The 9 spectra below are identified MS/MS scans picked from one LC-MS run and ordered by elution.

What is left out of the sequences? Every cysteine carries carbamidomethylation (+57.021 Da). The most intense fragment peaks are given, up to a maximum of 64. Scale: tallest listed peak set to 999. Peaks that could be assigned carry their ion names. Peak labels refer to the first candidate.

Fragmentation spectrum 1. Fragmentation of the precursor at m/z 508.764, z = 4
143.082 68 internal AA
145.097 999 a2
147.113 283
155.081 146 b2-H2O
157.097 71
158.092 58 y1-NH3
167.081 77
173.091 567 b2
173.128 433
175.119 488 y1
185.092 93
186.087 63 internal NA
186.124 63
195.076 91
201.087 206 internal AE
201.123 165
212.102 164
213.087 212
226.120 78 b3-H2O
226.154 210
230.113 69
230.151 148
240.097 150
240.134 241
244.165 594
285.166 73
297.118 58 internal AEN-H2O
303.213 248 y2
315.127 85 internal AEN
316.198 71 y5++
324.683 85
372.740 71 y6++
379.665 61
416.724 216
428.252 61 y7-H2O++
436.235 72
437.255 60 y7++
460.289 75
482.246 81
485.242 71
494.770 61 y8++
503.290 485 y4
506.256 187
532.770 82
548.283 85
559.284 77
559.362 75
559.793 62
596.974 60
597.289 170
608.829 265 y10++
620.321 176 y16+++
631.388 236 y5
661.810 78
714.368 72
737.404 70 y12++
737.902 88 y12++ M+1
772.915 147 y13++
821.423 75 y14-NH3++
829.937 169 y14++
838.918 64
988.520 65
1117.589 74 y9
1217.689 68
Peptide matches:
#1 TAAENAEKVEDELKAEKR as its M+1 isotope | 90%
Calculated mass: 2030.0280 Da | Source protein: Leucine-rich repeat flightless-interacting protein 2 (LRRFIP2, Q9Y608) | Protein's organism: Homo sapiens

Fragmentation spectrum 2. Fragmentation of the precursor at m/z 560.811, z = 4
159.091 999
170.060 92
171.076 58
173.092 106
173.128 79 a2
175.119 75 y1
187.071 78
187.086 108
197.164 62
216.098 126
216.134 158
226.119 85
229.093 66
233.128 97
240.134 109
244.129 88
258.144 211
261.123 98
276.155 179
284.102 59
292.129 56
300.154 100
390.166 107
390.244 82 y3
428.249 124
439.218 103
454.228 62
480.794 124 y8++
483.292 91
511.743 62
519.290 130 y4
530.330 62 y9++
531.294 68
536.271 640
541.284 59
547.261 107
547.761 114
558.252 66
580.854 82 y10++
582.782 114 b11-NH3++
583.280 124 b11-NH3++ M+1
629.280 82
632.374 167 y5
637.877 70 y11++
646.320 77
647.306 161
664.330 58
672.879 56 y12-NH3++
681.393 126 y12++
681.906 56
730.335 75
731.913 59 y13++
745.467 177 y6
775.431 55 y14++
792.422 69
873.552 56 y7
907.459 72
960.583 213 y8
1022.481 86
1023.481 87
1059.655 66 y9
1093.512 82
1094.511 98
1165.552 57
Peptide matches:
#1 LSKYQASTSNTVSKLLEKSR | 99%
Calculated mass: 2239.2172 Da | Source protein: Caveolae-associated protein 2 (CAVIN2, O95810) | Protein's organism: Homo sapiens

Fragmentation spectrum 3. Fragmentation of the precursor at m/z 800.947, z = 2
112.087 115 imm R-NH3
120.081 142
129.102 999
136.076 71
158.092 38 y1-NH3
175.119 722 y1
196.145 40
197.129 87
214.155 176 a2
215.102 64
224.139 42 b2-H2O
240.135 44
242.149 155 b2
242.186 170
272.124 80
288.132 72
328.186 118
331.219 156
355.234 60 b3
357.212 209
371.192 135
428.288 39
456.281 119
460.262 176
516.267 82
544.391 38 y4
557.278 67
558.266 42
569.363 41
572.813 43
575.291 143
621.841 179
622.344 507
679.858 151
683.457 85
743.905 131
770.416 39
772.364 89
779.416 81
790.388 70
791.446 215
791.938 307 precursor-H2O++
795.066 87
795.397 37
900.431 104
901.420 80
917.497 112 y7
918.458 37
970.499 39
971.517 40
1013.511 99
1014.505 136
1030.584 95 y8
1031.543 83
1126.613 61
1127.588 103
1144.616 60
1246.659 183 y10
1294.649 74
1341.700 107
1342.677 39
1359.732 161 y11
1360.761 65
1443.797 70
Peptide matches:
#1 QLLSELDEEKKIR | 99%
Calculated mass: 1599.8832 Da | Source protein: SH3 domain-containing kinase-binding protein 1 (SH3KBP1, Q96B97) | Protein's organism: Homo sapiens

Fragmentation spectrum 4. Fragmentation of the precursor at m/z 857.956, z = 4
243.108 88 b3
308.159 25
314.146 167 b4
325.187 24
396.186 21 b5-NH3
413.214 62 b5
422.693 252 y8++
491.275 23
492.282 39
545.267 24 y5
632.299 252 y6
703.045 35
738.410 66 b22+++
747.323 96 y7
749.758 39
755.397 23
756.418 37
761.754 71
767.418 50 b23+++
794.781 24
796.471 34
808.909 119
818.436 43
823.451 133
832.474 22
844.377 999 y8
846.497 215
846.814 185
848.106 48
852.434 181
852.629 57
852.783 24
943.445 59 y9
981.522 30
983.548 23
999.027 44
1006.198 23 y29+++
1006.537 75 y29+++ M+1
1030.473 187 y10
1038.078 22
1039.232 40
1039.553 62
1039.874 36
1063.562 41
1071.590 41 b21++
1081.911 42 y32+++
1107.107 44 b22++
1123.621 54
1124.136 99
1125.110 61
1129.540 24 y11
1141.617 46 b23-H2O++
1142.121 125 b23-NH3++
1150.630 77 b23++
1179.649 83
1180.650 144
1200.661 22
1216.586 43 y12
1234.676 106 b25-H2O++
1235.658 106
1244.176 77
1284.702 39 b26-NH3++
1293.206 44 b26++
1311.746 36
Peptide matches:
#1 NAGAVIGKGGKNIKALRTDYNASVSVPDSSGPER | 90%
Calculated mass: 3427.7808 Da | Source protein: Heterogeneous nuclear ribonucleoprotein K (HNRNPK, P61978) | Protein's organism: Homo sapiens

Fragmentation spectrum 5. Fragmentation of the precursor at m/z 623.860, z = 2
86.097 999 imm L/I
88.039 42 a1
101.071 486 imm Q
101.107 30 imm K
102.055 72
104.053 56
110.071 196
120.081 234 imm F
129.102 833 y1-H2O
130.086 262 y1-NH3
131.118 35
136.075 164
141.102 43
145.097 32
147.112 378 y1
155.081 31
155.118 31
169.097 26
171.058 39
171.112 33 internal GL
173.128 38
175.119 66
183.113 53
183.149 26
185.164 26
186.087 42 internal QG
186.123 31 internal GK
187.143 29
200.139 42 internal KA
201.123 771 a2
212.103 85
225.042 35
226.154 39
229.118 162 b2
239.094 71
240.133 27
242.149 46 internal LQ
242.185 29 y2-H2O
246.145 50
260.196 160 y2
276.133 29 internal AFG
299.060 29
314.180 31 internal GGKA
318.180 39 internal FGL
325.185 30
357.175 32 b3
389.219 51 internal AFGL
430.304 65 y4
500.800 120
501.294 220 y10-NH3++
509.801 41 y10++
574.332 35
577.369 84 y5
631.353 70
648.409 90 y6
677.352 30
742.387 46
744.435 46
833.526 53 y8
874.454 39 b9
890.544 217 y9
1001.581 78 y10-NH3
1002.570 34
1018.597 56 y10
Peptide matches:
#1 DLQGGKAFGLLK | 99%
Calculated mass: 1245.7081 Da | Source protein: Allograft inflammatory factor 1 (AIF1, P55008) | Protein's organism: Homo sapiens

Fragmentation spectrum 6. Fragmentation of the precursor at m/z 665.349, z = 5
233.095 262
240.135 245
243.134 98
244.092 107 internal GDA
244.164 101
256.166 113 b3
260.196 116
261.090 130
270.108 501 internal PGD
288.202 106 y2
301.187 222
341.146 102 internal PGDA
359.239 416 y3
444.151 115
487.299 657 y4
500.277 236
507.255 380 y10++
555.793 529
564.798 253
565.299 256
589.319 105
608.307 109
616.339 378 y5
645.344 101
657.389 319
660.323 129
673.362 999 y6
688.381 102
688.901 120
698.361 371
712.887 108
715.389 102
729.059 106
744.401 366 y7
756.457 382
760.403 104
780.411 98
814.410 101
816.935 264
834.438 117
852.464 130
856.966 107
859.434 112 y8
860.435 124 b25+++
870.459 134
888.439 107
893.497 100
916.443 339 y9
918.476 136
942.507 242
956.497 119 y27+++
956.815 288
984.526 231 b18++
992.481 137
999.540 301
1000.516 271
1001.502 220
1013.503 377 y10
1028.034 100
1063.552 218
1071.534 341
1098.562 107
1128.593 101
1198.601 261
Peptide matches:
#1 ALASIDSKLNQAKGWLRDPSASPGDAGEQAIR | 90%
Calculated mass: 3321.7066 Da | Source protein: Vinculin (VCL, P18206) | Protein's organism: Homo sapiens

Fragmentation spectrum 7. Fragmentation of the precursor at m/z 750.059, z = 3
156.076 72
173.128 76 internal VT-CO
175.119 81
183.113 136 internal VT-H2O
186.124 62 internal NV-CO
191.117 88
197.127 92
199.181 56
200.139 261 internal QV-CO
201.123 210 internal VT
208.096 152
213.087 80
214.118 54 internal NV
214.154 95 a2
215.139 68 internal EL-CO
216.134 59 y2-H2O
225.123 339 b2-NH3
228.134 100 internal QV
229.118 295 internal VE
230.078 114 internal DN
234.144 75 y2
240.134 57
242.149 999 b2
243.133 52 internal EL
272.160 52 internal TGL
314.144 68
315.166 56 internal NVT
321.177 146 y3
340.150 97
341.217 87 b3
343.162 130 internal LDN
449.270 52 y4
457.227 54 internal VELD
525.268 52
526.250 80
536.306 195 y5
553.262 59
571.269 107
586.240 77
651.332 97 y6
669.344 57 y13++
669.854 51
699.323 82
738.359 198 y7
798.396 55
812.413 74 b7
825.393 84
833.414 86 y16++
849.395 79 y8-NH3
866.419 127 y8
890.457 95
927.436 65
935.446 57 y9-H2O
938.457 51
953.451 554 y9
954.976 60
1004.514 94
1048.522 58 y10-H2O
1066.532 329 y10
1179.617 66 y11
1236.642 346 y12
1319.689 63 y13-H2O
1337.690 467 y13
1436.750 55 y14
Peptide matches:
#1 LQVELDNVTGLLSQSDSKSSK | 99%
Calculated mass: 2247.1594 Da | Source protein: Myosin-9 (MYH9, P35579) | Protein's organism: Homo sapiens

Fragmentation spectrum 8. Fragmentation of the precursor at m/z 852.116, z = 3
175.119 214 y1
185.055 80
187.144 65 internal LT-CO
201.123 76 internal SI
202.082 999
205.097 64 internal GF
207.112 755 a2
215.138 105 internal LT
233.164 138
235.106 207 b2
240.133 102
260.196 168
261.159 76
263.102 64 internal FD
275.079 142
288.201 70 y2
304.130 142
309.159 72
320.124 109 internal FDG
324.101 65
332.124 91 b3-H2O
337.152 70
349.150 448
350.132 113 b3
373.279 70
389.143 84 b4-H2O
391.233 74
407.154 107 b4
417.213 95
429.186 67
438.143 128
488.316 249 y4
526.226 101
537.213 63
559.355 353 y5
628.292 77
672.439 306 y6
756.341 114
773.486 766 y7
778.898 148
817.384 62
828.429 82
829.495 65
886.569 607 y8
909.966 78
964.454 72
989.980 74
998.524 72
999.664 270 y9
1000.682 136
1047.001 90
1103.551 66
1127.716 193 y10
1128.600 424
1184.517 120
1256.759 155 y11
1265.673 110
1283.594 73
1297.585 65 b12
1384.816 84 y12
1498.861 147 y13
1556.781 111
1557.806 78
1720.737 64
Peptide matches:
#1 SFDGFSSAQKNQEQLLTLASILR as its M+1 isotope | 90%
Calculated mass: 2552.3235 Da | Source protein: Heme-binding protein 2 (HEBP2, Q9Y5Z4) | Protein's organism: Homo sapiens

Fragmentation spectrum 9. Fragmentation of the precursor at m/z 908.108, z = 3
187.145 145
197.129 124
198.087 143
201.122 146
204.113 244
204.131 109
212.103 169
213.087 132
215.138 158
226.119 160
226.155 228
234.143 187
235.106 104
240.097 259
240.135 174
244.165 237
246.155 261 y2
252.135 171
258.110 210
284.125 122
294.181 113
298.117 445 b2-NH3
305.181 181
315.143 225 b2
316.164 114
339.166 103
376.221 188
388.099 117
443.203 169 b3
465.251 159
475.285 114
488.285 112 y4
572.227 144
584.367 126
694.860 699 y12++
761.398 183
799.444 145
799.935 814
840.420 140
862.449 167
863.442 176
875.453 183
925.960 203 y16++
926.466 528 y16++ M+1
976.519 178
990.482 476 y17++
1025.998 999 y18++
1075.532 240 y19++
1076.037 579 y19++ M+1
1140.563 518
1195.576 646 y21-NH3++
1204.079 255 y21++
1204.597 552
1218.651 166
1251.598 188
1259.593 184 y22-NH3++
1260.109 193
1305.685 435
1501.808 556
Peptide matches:
#1 WQQEVAETVFDTINAETDRLEAR as its M+1 isotope | 90%
Calculated mass: 2720.3042 Da | Source protein: Beta-adrenergic receptor kinase 1 (GRK2, P25098) | Protein's organism: Homo sapiens

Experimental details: organism=Homo sapiens. The sample: clinical group: rheumatoid arthritis; material: CD14+ monocytes; method: LC-MS/MS Q Exactive. Cleaved with trypsin. Dissociation method: HCD.